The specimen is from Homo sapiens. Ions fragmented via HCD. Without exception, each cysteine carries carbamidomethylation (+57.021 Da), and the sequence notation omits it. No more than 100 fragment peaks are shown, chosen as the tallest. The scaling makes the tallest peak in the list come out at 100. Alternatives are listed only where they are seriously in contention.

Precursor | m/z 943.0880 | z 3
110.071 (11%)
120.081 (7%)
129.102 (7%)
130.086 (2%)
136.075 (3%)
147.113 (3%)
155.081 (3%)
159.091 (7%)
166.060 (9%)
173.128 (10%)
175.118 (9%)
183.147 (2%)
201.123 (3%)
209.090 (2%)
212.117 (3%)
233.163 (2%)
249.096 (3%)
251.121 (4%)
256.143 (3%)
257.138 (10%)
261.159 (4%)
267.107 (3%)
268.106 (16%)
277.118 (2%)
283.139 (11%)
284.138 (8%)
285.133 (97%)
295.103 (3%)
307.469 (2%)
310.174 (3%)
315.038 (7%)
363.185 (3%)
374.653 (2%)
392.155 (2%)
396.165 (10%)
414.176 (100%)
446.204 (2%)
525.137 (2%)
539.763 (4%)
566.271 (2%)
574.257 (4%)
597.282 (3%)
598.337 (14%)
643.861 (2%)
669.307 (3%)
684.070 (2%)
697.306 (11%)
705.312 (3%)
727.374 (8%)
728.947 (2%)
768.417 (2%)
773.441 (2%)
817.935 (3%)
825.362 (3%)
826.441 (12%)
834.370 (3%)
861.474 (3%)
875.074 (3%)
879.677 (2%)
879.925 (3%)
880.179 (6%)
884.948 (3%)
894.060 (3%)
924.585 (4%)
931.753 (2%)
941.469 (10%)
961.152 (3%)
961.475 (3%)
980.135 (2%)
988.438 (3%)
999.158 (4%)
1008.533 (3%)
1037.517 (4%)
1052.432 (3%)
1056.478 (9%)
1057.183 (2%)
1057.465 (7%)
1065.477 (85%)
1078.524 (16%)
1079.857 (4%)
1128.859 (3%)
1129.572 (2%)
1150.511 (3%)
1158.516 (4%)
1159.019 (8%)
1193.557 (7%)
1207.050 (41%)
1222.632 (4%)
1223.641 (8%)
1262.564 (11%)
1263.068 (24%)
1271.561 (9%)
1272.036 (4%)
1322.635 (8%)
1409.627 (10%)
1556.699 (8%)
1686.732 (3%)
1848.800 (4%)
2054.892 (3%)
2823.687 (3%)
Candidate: FHEPWPGQYQFSEDHDVEYFLR at M+1 90%
Backbone bonds with an ion: 14 of 21
From protein: Beta-galactosidase (GLB1, P16278)
Order not shown by the fragments: F1-H2, P6-G7, Q8-Q10, S12-E13, Y19-L21
Assignments: 175.118 y1 | 598.337 y4 | 727.374 y5 | 826.441 y6 | 941.469 y7 | 1078.524 y8 | 539.763 y8 2+ | 1193.557 y9 | 597.282 y9 2+ | 1409.627 y11 | 705.312 y11 2+ | 1556.699 y12 | 988.438 y15 2+ | 1065.477 y17 2+ | 1158.516 y18 2+ | 1207.050 y19 2+ | 1271.561 y20 2+ | 285.133 b2 | 414.176 b3 | 697.306 b5 | 834.370 y13-NH3 2+ | 1056.478 y17-H2O 2+ | 1262.564 y20-H2O 2+ | 396.165 b3-H2O | 257.138 a2 | 669.307 a5 | 155.081 internal PG | 233.163 internal FL-CO | 249.096 internal HE-H2O | 256.143 internal PW-CO | 261.159 internal FL | 267.107 internal HE | 283.139 internal PGQ | 284.138 internal PW | 446.204 internal PGQY | 566.271 internal PWPGQ | 574.257 internal PGQYQ | 110.071 H immonium | 120.081 F immonium | 136.075 Y immonium | 159.091 W immonium | 1159.019 y18 2+ iso1 | 1263.068 y20-H2O 2+ iso1